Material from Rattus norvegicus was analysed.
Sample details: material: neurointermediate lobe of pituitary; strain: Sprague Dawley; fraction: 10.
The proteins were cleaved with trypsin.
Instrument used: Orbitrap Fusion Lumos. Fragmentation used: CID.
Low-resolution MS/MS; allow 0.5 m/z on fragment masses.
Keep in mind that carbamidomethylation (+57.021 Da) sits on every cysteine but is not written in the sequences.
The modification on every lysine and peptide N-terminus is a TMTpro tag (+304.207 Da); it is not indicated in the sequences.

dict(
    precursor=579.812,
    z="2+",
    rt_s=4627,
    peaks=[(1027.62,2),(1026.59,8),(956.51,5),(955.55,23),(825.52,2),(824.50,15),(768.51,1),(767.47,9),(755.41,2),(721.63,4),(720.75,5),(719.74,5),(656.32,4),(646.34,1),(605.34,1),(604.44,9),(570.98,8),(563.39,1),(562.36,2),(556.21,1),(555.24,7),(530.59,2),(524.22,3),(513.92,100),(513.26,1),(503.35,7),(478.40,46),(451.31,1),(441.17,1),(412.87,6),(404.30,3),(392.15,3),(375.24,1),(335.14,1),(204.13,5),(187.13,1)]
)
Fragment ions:
- y2, 204.13
- y3, 335.14
- y4, 392.15
- b1, 404.30
- b2, 503.35
- y5, 555.24
- y5 M+1, 556.21
- parent-H2O++, 570.98
- b3, 604.44
- b3 M+1, 605.34
- y6, 656.32
- y7, 755.41
- b4, 767.47
- b4 M+1, 768.51
- b5, 824.50
- b5 M+1, 825.52
- b6, 955.55
- b6 M+1, 956.51
- b7, 1026.59
- b7 M+1, 1027.62
Matches:
- VVTYGMAN, 0.99
Calculated monoisotopic mass: 1157.6075 Da | Matched intensity: 39% | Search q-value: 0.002 | Protein: Synaptic vesicle membrane protein VAT-1 homolog (Vat1, Q3MIE4) | Organism: Rattus norvegicus | Order taken from the database: none